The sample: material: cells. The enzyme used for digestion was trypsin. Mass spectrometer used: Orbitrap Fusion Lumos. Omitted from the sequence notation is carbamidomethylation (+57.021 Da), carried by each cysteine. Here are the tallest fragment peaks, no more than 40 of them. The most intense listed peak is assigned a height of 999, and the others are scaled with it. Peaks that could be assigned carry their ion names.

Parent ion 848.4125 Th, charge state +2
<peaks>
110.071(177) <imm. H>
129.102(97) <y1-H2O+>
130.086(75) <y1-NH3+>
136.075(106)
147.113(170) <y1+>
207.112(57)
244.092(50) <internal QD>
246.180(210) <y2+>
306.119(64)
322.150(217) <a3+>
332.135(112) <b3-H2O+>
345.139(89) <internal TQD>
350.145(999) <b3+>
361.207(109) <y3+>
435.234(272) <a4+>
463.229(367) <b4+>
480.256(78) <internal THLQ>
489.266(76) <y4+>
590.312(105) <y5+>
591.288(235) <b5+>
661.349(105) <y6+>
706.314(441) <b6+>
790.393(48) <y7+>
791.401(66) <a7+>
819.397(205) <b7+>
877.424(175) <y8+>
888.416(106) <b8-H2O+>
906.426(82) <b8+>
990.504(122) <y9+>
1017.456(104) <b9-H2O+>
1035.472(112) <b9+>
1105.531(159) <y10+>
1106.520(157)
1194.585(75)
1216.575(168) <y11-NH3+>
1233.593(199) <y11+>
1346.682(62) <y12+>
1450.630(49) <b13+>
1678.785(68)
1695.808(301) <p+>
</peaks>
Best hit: [-17.0265]-QTHLQDLSEATQDVK
Confidence: 0.99
Precursor error: -0.4 ppm
Neutral mass: 1694.810 Da
Stretches of unproven order: Q1-H3